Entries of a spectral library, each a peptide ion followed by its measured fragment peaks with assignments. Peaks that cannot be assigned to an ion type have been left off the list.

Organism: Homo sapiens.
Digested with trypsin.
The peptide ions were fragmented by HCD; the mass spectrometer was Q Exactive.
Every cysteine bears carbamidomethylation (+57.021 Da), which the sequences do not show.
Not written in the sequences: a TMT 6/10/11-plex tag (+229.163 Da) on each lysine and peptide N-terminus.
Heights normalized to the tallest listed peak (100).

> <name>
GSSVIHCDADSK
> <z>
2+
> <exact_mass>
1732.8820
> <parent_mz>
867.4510
Ion m/z|rel. int.|label
110.07|8|Imm-H
230.17|100|intact tag
287.19|10|b1
374.23|10|b2
376.27|12|y1
433.26|8|a3
461.26|25|b3
463.31|82|y2
531.25|7|y7++
532.33|29|a4
542.32|4|b4-H2O
560.32|70|b4
578.34|14|y3
645.42|9|a5
649.37|33|y4
673.41|56|b5
764.40|16|y5
782.48|7|a6
810.47|24|b6
858.44|13|precursor-H2O++
924.43|29|y6
970.49|3|b7
1061.49|46|y7
1085.52|25|b8
1174.57|18|y8
1271.60|31|b10
1273.65|6|y9
Confidence: 99%

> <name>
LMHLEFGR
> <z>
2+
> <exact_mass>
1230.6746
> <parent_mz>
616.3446
Ion m/z|rel. int.|label
110.07|25|Imm-H
112.09|5|Imm-R-NH3
120.08|8|Imm-F
158.09|9|y1-NH3
175.12|15|y1
215.11|7|y2-NH3
230.17|100|intact tag
315.26|13|a1
343.26|22|b1
362.18|9|y3-NH3
362.72|4|b4++
379.21|19|y3
382.19|7|internal MHL
427.24|9|b5++
446.30|4|a2
474.29|26|b2
508.25|5|y4
583.36|9|a3
611.35|30|b3
621.34|8|y5
724.44|8|b4
758.39|9|y6
853.48|8|b5
889.44|14|y7
Confidence: 99%

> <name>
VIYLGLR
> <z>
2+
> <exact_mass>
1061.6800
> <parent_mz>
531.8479
Ion m/z|rel. int.|label
112.09|6|Imm-R-NH3
136.08|9|Imm-Y
158.09|15|y1-NH3
175.12|40|y1
230.17|100|intact tag
301.24|23|a1
328.20|8|y3-NH3
329.24|44|b1
442.32|19|b2
605.39|21|b3
718.47|9|b4
734.45|12|y6
775.49|17|b5
Confidence: 98%